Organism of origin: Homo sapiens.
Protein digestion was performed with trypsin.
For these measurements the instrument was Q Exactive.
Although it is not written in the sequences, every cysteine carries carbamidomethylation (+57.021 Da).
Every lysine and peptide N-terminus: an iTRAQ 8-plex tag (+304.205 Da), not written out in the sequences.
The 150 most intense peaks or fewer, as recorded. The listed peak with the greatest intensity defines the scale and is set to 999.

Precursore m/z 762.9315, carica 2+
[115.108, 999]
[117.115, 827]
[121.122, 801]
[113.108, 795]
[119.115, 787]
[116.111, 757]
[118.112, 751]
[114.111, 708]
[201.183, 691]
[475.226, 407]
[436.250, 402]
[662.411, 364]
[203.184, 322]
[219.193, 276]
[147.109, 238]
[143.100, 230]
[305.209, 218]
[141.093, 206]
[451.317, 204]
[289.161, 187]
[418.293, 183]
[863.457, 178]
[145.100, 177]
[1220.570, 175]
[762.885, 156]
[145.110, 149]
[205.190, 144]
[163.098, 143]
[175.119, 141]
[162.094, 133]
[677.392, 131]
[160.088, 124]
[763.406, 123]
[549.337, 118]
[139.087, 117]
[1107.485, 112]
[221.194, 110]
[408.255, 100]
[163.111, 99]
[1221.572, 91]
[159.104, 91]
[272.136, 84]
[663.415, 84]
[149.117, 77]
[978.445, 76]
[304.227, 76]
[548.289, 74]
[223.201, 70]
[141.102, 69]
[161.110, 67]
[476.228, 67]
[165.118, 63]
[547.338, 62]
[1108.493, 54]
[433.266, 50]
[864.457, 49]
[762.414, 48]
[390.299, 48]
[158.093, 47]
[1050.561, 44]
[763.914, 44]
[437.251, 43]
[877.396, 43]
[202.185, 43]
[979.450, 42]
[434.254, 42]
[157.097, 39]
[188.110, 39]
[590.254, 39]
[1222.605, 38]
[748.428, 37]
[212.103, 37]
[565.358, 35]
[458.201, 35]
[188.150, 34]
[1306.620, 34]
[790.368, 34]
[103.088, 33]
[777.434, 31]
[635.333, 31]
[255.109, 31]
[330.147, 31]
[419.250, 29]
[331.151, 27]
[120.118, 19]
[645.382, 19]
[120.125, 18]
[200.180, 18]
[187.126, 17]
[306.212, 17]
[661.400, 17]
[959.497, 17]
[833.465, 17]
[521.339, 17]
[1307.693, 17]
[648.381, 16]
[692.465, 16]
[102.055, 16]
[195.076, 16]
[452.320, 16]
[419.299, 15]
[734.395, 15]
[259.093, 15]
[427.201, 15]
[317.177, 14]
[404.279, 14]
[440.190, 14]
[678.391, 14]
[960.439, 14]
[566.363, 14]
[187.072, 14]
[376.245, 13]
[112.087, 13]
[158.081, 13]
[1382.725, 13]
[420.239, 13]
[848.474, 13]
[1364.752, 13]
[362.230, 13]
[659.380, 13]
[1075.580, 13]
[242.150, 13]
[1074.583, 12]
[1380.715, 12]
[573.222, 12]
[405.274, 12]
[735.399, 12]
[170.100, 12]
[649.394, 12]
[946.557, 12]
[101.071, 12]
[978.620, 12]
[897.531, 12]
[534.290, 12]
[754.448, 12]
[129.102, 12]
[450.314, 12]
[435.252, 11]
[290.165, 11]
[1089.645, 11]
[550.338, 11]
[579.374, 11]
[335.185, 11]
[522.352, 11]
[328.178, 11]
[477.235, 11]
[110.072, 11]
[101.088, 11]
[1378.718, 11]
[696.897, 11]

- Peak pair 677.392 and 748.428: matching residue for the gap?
  The separation is 71.036, consistent with alanine (A) at residue mass 71.037.

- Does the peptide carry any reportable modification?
  No.

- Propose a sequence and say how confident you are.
  - MLQADPNK (firm, 99%)

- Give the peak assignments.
  451.317: y1, 565.358: y2, 662.411: y3, 777.434: y4, 848.474: y5, 436.250: b1, 549.337: b2, 677.392: b3, 748.428: b4, 863.457: b5, 645.382: y3-17, 959.497: y6-17, 659.380: b3-18, 408.255: a1, 521.339: a2, 649.394: a3, 101.071: imm Q, 305.209: tag ion, 113.108: reporter ion, 114.111: reporter ion, 115.108: reporter ion, 116.111: reporter ion, 117.115: reporter ion, 118.112: reporter ion, 119.115: reporter ion, 120.118: reporter ion, 121.122: reporter ion, 306.212: tag ion isotope, 437.251: b1 isotope, 452.320: y1 isotope, 550.338: b2 isotope, 566.363: y2 isotope, 663.415: y3 isotope, 678.391: b3 isotope, 864.457: b5 isotope
Probable second peptide in the scan: IETSSLDGENR (2+, m/z 762.89): 175.119: y1, 289.161: y2, 475.226: y4, 547.338: b2, 590.254: y5, 648.381: b3, 790.368: y7, 877.396: y8, 978.445: y9, 1050.561: b7, 1107.485: y10